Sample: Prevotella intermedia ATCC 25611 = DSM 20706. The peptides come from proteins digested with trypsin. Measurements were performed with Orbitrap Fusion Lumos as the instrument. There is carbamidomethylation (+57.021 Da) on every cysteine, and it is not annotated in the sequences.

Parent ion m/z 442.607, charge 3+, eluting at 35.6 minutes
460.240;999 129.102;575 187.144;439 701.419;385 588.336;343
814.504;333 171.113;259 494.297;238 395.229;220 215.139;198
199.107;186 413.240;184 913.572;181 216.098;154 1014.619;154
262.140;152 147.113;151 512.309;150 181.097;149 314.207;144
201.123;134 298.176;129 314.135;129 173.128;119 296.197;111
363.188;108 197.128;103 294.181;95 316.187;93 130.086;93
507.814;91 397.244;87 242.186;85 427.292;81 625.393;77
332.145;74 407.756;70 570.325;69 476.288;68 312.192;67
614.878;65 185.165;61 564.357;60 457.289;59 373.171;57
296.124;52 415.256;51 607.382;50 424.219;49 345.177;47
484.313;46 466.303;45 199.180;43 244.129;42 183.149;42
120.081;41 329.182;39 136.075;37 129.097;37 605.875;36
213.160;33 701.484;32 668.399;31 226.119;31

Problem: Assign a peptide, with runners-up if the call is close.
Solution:
* PTLTVIIKPTDK | 0.99

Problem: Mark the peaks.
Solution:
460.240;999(y4+) 129.102;575(y1-H2O+) 187.144;439(internal TL-CO) 701.419;385(y6+) 588.336;343(y5+)
814.504;333(y7+) 171.113;259(a2+) 494.297;238(b5-H2O+) 395.229;220(b4-H2O+) 215.139;198(internal TL)
199.107;186(b2+) 413.240;184(b4+) 913.572;181(y8+) 216.098;154(?) 1014.619;154(y9+)
262.140;152(y2+) 147.113;151(y1+) 512.309;150(b5+) 181.097;149(b2-H2O+) 314.207;144(internal LTV)
201.123;134(internal TV) 298.176;129(internal TLT-H2O) 314.135;129(internal PTD) 173.128;119(internal TV-CO) 296.197;111(internal LTV-H2O)
363.188;108(y3+) 197.128;103(internal TL-H2O) 294.181;95(b3-H2O+) 316.187;93(internal TLT) 130.086;93(y1-NH3+)
507.814;91(y9++) 397.244;87(?) 242.186;85(internal IK) 427.292;81(internal LTVI) 625.393;77(b6+)
332.145;74(?) 407.756;70(y7++) 570.325;69(y5-H2O+) 476.288;68(?) 312.192;67(b3+)
614.878;65(y11++) 185.165;61(internal VI-CO) 564.357;60(y10++) 457.289;59(y8++) 373.171;57(?)
296.124;52(internal PTD-H2O) 415.256;51(internal TLTV) 607.382;50(b6-H2O+) 424.219;49(?) 345.177;47(y3-H2O+)
484.313;46(a5+) 466.303;45(?) 199.180;43(?) 244.129;42(y2-H2O+) 183.149;42(?)
120.081;41(?) 329.182;39(?) 136.075;37(?) 129.097;37(?) 605.875;36(y11-H2O++)
213.160;33(internal VI) 701.484;32(?) 668.399;31(?) 226.119;31(?)

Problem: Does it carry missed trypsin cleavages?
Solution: There are none.

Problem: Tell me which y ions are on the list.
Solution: y1, y2, y3, y4, y5, y6, y7, y8, y9, y10 and y11.

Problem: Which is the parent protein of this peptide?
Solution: Biopolymer transporter ExbD (CTM50_06350, A0A2D3NBG0), residues 167 to 178 (not unique: other genes encoding it, 4).